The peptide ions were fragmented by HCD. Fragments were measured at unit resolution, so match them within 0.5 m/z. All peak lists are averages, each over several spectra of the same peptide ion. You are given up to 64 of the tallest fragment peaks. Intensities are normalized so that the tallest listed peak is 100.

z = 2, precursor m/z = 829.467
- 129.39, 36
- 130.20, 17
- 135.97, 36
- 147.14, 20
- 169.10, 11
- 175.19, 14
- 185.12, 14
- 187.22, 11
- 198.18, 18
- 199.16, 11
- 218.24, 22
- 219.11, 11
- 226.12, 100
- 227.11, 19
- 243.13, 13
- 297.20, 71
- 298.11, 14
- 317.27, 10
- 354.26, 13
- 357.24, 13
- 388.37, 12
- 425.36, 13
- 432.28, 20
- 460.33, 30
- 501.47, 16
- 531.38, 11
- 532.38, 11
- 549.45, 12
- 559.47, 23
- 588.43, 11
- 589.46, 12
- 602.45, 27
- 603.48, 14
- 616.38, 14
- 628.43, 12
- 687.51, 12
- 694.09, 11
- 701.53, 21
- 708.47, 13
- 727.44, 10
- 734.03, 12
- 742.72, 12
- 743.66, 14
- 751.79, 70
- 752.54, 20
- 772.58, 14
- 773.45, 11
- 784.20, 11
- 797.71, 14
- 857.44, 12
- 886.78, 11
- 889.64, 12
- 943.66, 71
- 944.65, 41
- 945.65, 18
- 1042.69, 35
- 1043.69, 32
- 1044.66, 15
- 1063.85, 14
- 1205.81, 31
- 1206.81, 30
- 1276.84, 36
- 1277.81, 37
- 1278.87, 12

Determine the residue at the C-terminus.
Lysine, written K.

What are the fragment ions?
135.97  Imm-Y
147.14  y1
218.24  y2
226.12  a3
317.27  y3
354.26  a4
388.37  y4
425.36  a5
501.47  y5
588.43  a6
602.45  y6
616.38  b6
687.51  a7
701.53  y7
751.79  y15 2+
772.58  y8
943.66  y10
944.65  y10 iso1
1042.69  y11
1205.81  y12
1276.84  y13

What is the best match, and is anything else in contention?
GVPQAYVGNAVTLAVAK, firm